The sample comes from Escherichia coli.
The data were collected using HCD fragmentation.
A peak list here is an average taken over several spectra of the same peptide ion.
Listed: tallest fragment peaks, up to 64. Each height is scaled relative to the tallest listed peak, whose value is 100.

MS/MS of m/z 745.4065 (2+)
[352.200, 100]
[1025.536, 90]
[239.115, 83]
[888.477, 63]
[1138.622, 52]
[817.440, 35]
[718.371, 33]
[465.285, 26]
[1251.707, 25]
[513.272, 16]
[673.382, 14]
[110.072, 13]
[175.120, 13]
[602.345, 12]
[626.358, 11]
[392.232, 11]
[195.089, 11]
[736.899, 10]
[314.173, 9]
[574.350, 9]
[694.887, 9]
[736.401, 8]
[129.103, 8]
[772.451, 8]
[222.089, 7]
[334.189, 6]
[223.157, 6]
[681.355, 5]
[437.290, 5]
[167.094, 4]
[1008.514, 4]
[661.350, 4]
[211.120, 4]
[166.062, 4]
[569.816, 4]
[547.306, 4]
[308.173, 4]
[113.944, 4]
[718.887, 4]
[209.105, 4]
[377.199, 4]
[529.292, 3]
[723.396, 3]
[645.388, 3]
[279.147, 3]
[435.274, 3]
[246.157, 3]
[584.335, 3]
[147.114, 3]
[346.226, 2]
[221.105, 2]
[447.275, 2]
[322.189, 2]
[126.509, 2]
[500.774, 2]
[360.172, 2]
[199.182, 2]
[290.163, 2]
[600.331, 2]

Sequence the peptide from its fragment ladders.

A neutral mass of 1488.798 Da follows from the precursor at m/z 745.4065 with charge 2+.

Starting from water plus a proton (19.018), the y series reads from the C-terminus:
y1 175.120: +156.102 = R
y2 246.157: +71.037 = A
y3 377.199: +131.042 = M
y5 547.306: +170.107 = possibly A + V, or G + L/I (order not shown)
y6 661.350: +114.044 = N
y7 718.371: +57.021 = G
y8 817.440: +99.069 = V
y9 888.477: +71.037 = A
y10 1025.536: +137.059 = H
y11 1138.622: +113.086 = L/I
y12 1251.707: +113.085 = L/I
Gap between the last y ion and the whole peptide (MH+): 238.10 = possibly H + T (order not shown)

b series (read from the N-terminus; start 1.007, a proton):
b2 239.115: +238.108 = possibly H + T (order not shown)
b3 352.200: +113.085 = L/I
b4 465.285: +113.085 = L/I
b5 602.345: +137.060 = H
b6 673.382: +71.037 = A
b7 772.451: +99.069 = V

Sequence with mass gaps: [238.108 Da]LLHAVGN[170.107 Da]MAR. L = Leu or Ile.

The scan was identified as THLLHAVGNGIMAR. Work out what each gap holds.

TH accounts for the 238.108 gap (calc. 238.107).
GI accounts for the 170.107 gap (calc. 170.106).
Peptide mass: 1488.798 Da (calculated).

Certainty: high
Peak assignments: 175.120 [y1], 246.157 [y2], 377.199 [y3], 547.306 [y5], 661.350 [y6], 718.371 [y7], 817.440 [y8], 888.477 [y9], 1025.536 [y10], 513.272 [y10++], 1138.622 [y11], 569.816 [y11++], 1251.707 [y12], 626.358 [y12++], 694.887 [y13++], 239.115 [b2], 352.200 [b3], 465.285 [b4], 602.345 [b5], 673.382 [b6], 772.451 [b7], 500.774 [b10++], 360.172 [y3-NH3], 1008.514 [y10-NH3], 221.105 [b2-H2O], 334.189 [b3-H2O], 447.275 [b4-H2O], 584.335 [b5-H2O], 211.120 [a2], 437.290 [a4], 574.350 [a5], 645.388 [a6], 736.401 [prec-H2O++], 736.899 [prec-NH3++], 209.105 [internal HA], 308.173 [internal HAV], 322.189 [internal LHA], 435.274 [internal LLHA], 110.072 [immonium H]